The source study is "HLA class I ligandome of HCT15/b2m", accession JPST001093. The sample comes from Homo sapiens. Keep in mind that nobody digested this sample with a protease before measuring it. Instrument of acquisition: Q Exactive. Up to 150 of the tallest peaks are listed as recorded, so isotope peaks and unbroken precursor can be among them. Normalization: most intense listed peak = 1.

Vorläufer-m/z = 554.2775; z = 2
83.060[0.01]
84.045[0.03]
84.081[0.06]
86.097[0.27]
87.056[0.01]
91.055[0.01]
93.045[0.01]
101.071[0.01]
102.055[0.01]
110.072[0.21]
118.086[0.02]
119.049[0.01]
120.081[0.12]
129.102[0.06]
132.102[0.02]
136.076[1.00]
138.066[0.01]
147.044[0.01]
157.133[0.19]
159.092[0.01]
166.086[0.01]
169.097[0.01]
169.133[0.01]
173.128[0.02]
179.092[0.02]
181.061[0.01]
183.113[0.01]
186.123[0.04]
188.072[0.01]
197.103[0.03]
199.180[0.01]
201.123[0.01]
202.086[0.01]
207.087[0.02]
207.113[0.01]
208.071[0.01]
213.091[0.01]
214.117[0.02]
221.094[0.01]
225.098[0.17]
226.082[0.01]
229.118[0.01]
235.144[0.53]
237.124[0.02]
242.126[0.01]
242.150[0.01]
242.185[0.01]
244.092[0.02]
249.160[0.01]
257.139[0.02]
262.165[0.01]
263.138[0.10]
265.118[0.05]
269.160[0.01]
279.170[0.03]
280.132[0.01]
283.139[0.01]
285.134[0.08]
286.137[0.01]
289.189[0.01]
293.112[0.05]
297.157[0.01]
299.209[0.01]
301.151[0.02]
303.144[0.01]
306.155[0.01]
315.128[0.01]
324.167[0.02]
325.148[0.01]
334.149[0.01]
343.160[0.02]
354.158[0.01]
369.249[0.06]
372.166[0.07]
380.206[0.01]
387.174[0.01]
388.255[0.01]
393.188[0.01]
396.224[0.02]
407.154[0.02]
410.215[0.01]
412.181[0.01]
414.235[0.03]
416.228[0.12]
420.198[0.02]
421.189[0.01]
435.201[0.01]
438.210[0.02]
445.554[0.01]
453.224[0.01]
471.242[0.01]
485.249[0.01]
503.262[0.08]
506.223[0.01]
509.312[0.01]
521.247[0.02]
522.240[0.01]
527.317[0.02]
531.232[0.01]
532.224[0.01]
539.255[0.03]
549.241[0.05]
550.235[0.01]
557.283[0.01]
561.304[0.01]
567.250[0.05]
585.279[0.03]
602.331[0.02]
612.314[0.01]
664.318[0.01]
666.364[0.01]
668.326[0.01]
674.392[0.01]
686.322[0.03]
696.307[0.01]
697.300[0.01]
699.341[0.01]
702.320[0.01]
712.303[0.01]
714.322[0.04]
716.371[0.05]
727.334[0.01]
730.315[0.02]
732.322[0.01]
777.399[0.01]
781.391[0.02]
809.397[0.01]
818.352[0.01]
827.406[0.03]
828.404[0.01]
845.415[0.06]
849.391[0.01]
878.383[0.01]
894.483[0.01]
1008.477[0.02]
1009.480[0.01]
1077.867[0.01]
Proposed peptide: VYENVSHFL (secure)
Modified residues: none
Calculated monoisotopic mass: 1106.5397 Da
Error: +0.7 ppm
Protein match: Solute carrier family 25 member 32 (SLC25A32, Q9H2D1)
Taxon: Homo sapiens
Measured neutral mass: 1106.540 Da
Order taken from the database: none
Peaks accounted for: [(136.076, "imm Y"), (235.144, "a(2)"), (86.097, "imm L/I"), (110.072, "imm H"), (225.098, "int. SH"), (416.228, "y(3)"), (120.081, "imm F"), (263.138, "b(2)"), (503.262, "y(4)"), (285.134, "int. HF"), (372.166, "int. SHF"), (845.415, "y(7)"), (265.118, "int. YE-CO"), (716.371, "y(6)"), (293.112, "int. YE"), (186.123, "int. NV-CO"), (197.103, "int. SH-CO"), (279.170, "y(2)"), (827.406, "y(7)-H2O"), (84.045, "imm E-H2O"), (438.210, "int. NVSH"), (324.167, "int. VSH"), (1008.477, "y(8)"), (244.092, "int. EN"), (257.139, "int. HF-CO"), (407.154, "int. YEN"), (207.087, "int. SH-H2O"), (343.160, "int. ENV"), (301.151, "int. NVS"), (602.331, "y(5)"), (132.102, "y(1)"), (214.117, "int. NV"), (87.056, "imm N"), (102.055, "imm E"), (226.082, "int. EN-H2O"), (306.155, "int. VSH-H2O"), (354.158, "int. SHF-H2O"), (283.139, "int. NVS-H2O"), (699.341, "y(6)-NH3"), (506.223, "b(4)"), (485.249, "y(4)-H2O"), (325.148, "int. ENV-H2O"), (286.137, "int. HF 13C"), (828.404, "y(7)-H2O 13C"), (1009.480, "y(8) 13C")]